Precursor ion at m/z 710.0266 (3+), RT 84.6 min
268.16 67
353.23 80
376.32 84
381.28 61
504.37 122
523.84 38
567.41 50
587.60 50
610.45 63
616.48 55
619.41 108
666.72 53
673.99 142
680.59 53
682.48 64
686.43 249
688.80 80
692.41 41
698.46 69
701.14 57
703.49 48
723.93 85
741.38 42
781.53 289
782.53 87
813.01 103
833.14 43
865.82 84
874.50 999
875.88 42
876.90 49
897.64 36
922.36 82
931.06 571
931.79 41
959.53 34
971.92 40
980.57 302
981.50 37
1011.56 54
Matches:
1. APVIWDNIHANDYDQK[TMT6plex]: 0.99
PTMs: a TMT 6/10/11-plex tag on K16
Molecular formula: C93[13C]4H143N24[15N]O29
Mass error: -0.4 ppm
Intensity explained: 79%
Backbone bonds with an ion: 14 of 15
Organism: Homo sapiens
Neutral mass: 2127.058 Da
Ion assignments: {"y1 +K[TMT6plex]": 376.32, "y2 +Q": 504.37, "y3 +D": 619.41, "y5 +DY": 897.64, "y6 +N": 1011.56, "y8++ +HA": 610.45, "y10++ +NI": 723.93, "y11++ +D": 781.53, "y12++ +W": 874.50, "y13++ +I": 931.06, "y14++ +V": 980.57, "y15+++ +P": 686.43, "b3 +APV": 268.16, "b4 +I": 381.28, "b5 +W": 567.41, "b6 +D": 682.48, "b9++ +NIH": 523.84, "b11++ +AN": 616.48, "b12++ +D": 673.99, "b14++ +YD": 813.01, "b15++ +Q": 876.90, "a4": 353.23}

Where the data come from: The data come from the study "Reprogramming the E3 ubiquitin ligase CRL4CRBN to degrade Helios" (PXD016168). Taxonomy: Homo sapiens. Recorded for this sample: run type: fraction series; strain: Jurkat; material: cells; health: T-cell acute lymphoblastic leukemia cell line; time: 4 hours; tmt channels: vehicle (DMSO) x3, ALV1 1 µM, ALV2 1 µM; fraction: 17. For digestion, trypsin was used. Which instrument and fragmentation? Orbitrap Fusion Lumos and CID. Fragment m/z values are accurate only to about 0.5.